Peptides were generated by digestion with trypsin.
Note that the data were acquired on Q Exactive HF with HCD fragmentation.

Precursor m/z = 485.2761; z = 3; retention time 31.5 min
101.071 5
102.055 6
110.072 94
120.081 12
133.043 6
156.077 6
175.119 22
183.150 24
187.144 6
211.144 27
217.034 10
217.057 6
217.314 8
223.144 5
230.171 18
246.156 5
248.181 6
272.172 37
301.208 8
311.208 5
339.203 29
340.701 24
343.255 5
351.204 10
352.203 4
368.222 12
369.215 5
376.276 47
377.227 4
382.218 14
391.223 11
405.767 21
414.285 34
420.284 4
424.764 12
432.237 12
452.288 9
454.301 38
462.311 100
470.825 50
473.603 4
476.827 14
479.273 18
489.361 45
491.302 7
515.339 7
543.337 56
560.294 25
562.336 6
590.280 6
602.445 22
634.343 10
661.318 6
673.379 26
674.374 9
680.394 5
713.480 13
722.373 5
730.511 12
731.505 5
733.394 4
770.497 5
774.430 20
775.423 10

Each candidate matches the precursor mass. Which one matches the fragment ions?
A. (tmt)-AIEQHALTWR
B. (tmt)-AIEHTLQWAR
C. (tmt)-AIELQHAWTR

Candidate B, (tmt)-AIEHTLQWAR. Count of matched b and y ions: 4 for A, 11 for B and 4 for C.

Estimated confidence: confident, 99%
Peak labels: H immonium = 110.07, b3 = 543.34, y5 = 673.38, y4 = 560.29, b4++ = 340.70, y1 = 175.12, y6 = 774.43, whole tag = 230.17, prec-H2O+++ = 479.27, b5-H2O++ = 382.22, y3 = 432.24, b5++ = 391.22, b1 = 301.21, a3 = 515.34, E immonium = 102.06, y2 = 246.16, b4 = 680.39, Q immonium = 101.07